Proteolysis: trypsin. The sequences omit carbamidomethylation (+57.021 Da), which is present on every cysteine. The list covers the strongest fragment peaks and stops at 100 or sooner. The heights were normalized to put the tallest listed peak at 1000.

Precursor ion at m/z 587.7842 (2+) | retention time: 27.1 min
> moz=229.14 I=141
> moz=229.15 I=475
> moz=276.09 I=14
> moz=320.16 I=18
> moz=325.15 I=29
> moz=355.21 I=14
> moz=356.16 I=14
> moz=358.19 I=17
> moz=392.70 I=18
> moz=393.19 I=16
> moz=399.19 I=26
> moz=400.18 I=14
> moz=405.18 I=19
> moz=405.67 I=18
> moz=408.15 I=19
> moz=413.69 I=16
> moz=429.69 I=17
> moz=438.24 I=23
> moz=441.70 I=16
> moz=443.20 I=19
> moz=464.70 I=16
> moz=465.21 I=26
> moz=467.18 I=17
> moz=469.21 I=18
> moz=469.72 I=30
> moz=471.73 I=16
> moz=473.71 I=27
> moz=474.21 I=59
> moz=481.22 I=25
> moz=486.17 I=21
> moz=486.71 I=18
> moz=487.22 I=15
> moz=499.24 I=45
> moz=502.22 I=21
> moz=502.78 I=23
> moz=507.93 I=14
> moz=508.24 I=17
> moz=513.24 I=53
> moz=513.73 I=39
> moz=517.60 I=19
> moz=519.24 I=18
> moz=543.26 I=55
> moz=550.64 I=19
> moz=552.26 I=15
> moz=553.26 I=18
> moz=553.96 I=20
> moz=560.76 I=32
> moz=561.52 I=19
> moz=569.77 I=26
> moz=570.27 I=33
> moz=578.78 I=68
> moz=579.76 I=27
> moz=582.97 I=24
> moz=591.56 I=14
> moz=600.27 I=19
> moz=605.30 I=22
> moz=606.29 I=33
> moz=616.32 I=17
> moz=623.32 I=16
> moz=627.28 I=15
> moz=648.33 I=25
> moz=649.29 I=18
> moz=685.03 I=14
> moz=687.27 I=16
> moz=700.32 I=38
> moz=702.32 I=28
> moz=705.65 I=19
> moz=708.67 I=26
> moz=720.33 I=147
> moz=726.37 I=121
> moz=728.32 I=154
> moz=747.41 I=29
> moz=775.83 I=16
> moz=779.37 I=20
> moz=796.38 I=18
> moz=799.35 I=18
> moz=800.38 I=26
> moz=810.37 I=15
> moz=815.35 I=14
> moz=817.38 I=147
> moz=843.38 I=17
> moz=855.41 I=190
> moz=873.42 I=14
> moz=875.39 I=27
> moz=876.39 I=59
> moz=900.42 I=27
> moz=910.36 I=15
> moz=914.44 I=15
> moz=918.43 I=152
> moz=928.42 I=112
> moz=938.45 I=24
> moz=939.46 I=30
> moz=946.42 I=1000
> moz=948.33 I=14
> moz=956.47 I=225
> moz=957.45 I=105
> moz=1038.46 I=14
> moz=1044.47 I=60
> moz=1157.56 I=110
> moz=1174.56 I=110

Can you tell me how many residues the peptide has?
It contains 10 residues.

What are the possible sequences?
AFTERDPEPI (confidence 0.99)

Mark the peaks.
y2 at 229.15, b3 at 320.16, y3 at 358.19, b7-H2O^2 at 400.18, b8-H2O^2 at 464.70, b8-NH3^2 at 465.21, y8-H2O^2 at 469.72, b8^2 at 473.71, b9-H2O^2 at 513.24, b9-NH3^2 at 513.73, y9-H2O^2 at 543.26, y9^2 at 552.26, y5 at 570.27, precursor-H2O^2 at 578.78, b5 at 605.30, b6-H2O at 702.32, b6 at 720.33, y6 at 726.37, b7 at 817.38, y7 at 855.41, a8 at 918.43, b8-H2O at 928.42, y8-H2O at 938.45, b8 at 946.42, y8 at 956.47, precursor at 1174.56